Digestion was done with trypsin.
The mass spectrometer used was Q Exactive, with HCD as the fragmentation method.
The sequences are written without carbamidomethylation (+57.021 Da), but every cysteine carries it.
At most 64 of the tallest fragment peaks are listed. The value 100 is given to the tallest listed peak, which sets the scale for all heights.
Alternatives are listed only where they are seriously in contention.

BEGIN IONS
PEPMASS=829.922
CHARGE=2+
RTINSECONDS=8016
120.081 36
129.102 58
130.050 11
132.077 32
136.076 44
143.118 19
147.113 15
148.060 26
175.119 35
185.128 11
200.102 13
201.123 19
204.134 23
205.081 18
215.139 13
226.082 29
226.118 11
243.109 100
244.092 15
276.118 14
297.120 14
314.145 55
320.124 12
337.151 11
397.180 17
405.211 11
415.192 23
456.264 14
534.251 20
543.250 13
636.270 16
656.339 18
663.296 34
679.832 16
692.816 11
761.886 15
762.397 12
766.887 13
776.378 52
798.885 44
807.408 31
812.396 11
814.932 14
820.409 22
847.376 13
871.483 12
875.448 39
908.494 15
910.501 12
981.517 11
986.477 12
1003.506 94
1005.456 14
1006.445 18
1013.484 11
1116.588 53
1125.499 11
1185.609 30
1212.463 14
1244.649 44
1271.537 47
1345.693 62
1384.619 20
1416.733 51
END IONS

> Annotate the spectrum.
* 175.119 = y1+ +R
* 405.211 = y3+ +TE
* 534.251 = y4+ +E
* 663.296 = y5+ +E
* 776.378 = y6+ +L
* 875.448 = y7+ +V
* 1003.506 = y8+ +Q
* 1116.588 = y9+ +I
* 1244.649 = y10+ +Q
* 1345.693 = y11+ +T
* 1416.733 = y12+ +A
* 243.109 = b2+ +NQ
* 314.145 = b3+ +A
* 415.192 = b4+ +T
* 543.250 = b5+ +Q
* 656.339 = b6+ +I
* 986.477 = y8-NH3+
* 226.082 = b2-NH3+
* 297.120 = b3-NH3+
* 397.180 = b4-H2O+
* 200.102 = int. QA

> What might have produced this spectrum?
- NQATQIQVLEETER (99%)

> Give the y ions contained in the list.
y1, y3, y4, y5, y6, y7, y8, y9, y10, y11 and y12.

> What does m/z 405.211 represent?
That peak, m/z 405.211, is y3+: the last 3 residues (TER), charge 1+.